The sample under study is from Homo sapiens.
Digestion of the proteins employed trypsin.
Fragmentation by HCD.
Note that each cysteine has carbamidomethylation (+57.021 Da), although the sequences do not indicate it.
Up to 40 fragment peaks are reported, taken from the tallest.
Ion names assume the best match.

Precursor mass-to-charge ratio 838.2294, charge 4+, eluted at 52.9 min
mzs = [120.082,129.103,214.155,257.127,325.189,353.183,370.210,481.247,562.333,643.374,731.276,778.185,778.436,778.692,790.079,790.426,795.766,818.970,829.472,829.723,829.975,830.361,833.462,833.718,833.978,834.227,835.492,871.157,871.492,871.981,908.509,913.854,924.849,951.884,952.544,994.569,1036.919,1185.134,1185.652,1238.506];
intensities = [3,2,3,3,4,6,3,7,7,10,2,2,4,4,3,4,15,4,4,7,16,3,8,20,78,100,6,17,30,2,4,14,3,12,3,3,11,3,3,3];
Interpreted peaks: y5 = 562.333, y7 = 833.462, y16 3+ = 643.374, y20 3+ = 795.766, y22 3+ = 871.157, y23 3+ = 913.854, y27 3+ = 1036.919, b4 = 370.210, b4-NH3 = 353.183, b5-NH3 = 481.247, a2 = 214.155, p-H2O 4+ = 833.718, p-NH3 4+ = 833.978, internal GAQ = 257.127, p-NH3 4+ isotope = 834.227, y22 3+ isotope = 871.492
Call: QIGAQLKLLPMNDQIRELQTIIRDKTASR - 0.90
Mods: none; Molecular formula: C144H253N45O44S; Theoretical neutral mass: 3348.8664 Da; Cleavages seen: 8 of 28; Taxon: Homo sapiens; Measured neutral mass: 3348.888 Da